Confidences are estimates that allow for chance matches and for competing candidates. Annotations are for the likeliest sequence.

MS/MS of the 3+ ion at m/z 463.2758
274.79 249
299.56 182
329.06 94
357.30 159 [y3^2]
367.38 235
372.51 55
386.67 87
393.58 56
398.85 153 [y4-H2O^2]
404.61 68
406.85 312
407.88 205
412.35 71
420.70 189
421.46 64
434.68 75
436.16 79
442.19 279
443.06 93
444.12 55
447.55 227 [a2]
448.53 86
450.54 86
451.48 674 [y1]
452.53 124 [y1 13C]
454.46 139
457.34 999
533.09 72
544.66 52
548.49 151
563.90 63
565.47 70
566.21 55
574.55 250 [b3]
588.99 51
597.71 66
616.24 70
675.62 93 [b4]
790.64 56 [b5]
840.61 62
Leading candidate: [TMTpro]-VAVTDM[Oxidation]K[TMTpro]
Probability: 98%
Formula: C48[13C]14H108N10[15N]4O18S
Calculated mass: 1386.8038 Da
Matched intensity: 28%
Taxon: Homo sapiens
Precursor neutral mass: 1386.806 Da

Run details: Biological source: Homo sapiens. The sample: strain: Ramos; material: cells. Proteins were subjected to digestion with trypsin. Peptides were fragmented with CID. Fragment tolerance: 0.5 m/z.